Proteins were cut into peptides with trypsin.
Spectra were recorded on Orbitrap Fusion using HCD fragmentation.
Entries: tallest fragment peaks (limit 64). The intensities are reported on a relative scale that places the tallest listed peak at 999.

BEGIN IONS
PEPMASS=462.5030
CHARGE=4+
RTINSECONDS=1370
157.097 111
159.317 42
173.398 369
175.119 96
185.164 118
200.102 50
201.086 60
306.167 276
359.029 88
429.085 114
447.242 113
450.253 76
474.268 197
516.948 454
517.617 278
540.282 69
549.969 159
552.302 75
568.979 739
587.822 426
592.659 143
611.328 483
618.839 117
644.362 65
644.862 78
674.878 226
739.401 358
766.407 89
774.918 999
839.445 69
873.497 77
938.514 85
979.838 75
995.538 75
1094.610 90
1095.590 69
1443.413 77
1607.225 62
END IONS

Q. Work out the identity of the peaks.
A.
  175.119 y1
  474.268 y4
  611.328 y5
  306.167 y5++
  540.282 y10++
  674.878 y12++
  450.253 y12+++
  739.401 y13++
  774.918 y14++
  516.948 y14+++
  549.969 y15+++
  568.979 y16+++
  592.659 y17+++
  200.102 b3
  618.839 b13++
  766.407 y14-NH3++
  157.097 internal-GV
  201.086 internal-AQ(+0.98)

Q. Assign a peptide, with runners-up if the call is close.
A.
* AAGVAQ(+0.98)LRPGNTVHAVER | 0.98

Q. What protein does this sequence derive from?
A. Aminopeptidase YpdF (ypdF, A0A0D8FS76), residues 284 to 301.

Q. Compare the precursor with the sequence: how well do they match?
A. The error is +1.1 ppm, given a calculated m/z of 462.5025.

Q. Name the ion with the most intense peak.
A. m/z 774.918 = y14++; the last 14 residues (AQLRPGNTVHAVER), charge 2+.

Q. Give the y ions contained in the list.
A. y1, y4, y5, y10, y12, y13, y14, y15, y16 and y17.